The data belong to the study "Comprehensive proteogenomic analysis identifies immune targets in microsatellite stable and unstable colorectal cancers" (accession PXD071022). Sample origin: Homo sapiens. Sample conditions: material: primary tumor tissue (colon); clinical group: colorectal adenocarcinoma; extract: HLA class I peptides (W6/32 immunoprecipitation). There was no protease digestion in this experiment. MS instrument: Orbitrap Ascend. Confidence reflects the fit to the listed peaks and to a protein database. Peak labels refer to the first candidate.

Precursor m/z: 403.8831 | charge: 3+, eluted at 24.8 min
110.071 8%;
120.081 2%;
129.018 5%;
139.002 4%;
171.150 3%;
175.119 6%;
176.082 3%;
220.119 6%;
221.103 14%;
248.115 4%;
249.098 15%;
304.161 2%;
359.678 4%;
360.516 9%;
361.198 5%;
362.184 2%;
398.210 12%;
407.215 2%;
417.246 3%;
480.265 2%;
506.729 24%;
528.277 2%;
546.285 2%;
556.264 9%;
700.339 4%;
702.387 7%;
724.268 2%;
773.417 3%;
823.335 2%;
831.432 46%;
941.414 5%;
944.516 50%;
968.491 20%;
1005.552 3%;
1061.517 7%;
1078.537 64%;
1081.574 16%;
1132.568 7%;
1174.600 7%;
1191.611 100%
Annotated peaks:
- 417.246: y3
- 546.285: y4
- 702.387: y5
- 831.432: y6
- 944.516: y7
- 1081.574: y8
- 1078.537: b8
- 528.277: y4-H2O
- 407.215: y6-H2O++
- 248.115: b2-H2O
- 249.098: b2-NH3
- 361.198: b3-H2O
- 362.184: b3-NH3
- 1061.517: b8-NH3
- 398.210: parent-NH3+++
- 110.071: immonium H
Match: QHLEREERL
Confidence: almost certain, 99%
Modifications: none; Formula: C50H84N18O17; Monoisotopic mass: 1208.6262 Da; Cleavages seen: 7 of 8; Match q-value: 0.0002; Species: Homo sapiens; Observed mass: 1208.627 Da; Residues whose order the peaks leave open: E7-R8